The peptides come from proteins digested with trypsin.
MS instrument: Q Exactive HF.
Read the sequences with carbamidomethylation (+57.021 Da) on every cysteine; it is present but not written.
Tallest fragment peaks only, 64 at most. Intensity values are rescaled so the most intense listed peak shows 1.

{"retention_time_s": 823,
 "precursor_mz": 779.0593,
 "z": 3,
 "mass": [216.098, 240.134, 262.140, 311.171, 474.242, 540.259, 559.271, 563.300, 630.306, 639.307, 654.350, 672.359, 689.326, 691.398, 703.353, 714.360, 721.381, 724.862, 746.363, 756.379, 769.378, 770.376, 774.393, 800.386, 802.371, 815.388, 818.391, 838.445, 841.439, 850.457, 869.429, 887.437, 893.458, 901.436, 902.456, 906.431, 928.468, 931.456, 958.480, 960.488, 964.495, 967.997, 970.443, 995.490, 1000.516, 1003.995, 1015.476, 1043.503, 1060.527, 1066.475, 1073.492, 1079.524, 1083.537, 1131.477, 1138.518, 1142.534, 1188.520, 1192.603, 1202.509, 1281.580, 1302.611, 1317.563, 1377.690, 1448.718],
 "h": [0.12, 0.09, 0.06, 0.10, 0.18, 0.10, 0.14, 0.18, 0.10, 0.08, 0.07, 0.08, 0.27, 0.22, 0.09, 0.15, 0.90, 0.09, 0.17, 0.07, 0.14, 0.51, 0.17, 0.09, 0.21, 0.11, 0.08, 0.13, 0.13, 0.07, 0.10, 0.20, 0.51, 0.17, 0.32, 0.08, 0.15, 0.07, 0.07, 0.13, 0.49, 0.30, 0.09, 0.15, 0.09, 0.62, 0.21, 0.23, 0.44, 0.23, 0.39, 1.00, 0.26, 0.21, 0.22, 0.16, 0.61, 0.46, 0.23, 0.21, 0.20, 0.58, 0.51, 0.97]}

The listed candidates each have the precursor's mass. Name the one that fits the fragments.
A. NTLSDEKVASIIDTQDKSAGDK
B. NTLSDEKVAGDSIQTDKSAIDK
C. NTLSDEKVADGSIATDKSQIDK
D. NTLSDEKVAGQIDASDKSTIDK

Answer D: NTLSDEKVAGQIDASDKSTIDK.

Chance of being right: 0.99
Ions assigned: y2 = 262.140; y5 = 563.300; y6 = 691.398; y8 = 893.458; y9 = 964.495; y10 = 1079.524; y10++ = 540.259; y11 = 1192.603; y13 = 1377.690; y14 = 1448.718; y14++ = 724.862; y15++ = 774.393; y16++ = 838.445; y18++ = 960.488; y19++ = 1003.995; y20++ = 1060.527; b2 = 216.098; b8 = 887.437; b9 = 958.480; y9-NH3++ = 474.242; y19-NH3++ = 995.490; b3-H2O = 311.171; b7-H2O = 770.376; b8-H2O = 869.429; b15-H2O++ = 756.379